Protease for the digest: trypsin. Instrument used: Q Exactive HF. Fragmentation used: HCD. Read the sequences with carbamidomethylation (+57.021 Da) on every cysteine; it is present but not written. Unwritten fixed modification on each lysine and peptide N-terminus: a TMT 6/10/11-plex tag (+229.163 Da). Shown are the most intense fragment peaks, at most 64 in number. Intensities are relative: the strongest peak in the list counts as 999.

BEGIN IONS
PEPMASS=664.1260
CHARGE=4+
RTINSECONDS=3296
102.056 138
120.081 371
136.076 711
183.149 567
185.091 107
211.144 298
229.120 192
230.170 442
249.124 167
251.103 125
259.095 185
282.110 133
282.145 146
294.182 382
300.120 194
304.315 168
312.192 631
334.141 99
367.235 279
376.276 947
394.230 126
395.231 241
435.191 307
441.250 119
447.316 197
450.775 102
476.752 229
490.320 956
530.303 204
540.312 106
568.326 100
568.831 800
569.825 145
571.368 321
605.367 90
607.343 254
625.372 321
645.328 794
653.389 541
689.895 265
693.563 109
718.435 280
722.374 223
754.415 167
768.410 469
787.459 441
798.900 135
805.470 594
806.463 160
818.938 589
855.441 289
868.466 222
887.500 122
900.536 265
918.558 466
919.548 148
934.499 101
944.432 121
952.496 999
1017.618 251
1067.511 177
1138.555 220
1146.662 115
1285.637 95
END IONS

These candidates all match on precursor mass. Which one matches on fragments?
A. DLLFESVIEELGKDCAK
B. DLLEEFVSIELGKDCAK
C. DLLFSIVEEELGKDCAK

DLLFSIVEEELGKDCAK, candidate C.

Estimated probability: 99%
Fragment annotation: y1 376.28 | y2 447.32 | y3 607.34 | y4 722.37 | y5^2 540.31 | y6^2 568.83 | y7^2 625.37 | y8^2 689.90 | y9^2 754.42 | y10^2 818.94 | y11^2 868.47 | b3 571.37 | b4 718.44 | b5 805.47 | b6 918.56 | b7 1017.62 | b8 1146.66 | b5-H2O 787.46 | b6-H2O 900.54 | Imm-E 102.06 | Imm-F 120.08 | cleaved tag 230.17